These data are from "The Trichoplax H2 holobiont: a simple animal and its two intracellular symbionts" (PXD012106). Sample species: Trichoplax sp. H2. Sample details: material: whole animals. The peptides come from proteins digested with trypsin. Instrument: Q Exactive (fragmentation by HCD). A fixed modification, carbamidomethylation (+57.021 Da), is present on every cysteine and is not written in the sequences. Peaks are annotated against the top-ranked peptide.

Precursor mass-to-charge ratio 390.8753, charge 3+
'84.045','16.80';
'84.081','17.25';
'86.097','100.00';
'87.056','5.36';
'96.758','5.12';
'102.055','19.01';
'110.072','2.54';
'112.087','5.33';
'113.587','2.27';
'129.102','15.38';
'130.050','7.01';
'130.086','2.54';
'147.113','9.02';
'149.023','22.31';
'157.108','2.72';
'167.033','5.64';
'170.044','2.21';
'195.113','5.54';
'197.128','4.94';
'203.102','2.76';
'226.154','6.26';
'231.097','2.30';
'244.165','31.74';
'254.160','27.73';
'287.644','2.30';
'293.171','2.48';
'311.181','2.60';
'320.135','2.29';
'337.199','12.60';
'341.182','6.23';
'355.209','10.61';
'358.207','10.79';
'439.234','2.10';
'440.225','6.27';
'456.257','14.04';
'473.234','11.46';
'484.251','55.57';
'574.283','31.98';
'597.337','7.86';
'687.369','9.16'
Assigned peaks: 84.045 is E-18 immonium, 84.081 is K-17 immonium, 86.097 is L/I immonium, 87.056 is N immonium, 102.055 is E immonium, 112.087 is R-17 immonium, 129.102 is y1-18, 130.086 is y1-17, 147.113 is y1, 203.102 is int TE-28, 226.154 is y2-18, 231.097 is int TE, 244.165 is y2, 254.160 is b2, 287.644 is y5^2, 337.199 is b3-18, 341.182 is y3-17, 355.209 is b3, 358.207 is y3, 456.257 is a4, 473.234 is y4, 484.251 is b4, 574.283 is y5, 597.337 is b5, 687.369 is y6
Plausible peptides:
#1 RPTEITDNPK | high, 99%
PTMs: none
Chemical formula: C49H83N15O18
Calculated mass: 1169.6041 Da
Matched intensity: 85%
Cleavages seen: 8 of 9
Residues whose order the peaks leave open: R1-P2